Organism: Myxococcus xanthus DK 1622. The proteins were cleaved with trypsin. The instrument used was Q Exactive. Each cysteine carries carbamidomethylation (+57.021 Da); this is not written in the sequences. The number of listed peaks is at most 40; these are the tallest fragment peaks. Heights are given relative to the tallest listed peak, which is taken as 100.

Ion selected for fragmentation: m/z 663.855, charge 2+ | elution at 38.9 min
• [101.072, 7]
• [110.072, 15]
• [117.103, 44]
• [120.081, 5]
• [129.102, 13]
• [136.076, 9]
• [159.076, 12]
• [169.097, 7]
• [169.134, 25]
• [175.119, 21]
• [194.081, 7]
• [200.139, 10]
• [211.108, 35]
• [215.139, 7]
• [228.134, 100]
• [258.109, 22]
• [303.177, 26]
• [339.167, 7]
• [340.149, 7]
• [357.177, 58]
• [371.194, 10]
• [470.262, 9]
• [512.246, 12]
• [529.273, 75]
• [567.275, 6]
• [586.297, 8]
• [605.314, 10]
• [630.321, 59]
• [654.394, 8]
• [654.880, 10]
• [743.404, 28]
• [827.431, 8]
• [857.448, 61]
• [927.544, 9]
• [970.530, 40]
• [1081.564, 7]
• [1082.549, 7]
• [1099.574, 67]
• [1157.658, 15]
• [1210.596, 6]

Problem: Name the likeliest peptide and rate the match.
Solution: VQELNLTPEQR
Certainty: 0.99

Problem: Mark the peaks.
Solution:
- Imm-Q, 101.07
- y1, 175.12
- a2, 200.14
- b2-NH3, 211.11
- internal LT, 215.14
- b2, 228.13
- internal QE, 258.11
- y2, 303.18
- b3-H2O, 339.17
- b3-NH3, 340.15
- b3, 357.18
- internal QEL, 371.19
- b4, 470.26
- y4-NH3, 512.25
- y4, 529.27
- b5-NH3, 567.28
- y10-H2O²⁺, 605.31
- y5, 630.32
- y6, 743.40
- y7, 857.45
- y8, 970.53
- y9-H2O, 1081.56
- y9-NH3, 1082.55
- y9, 1099.57
- y10-NH3, 1210.60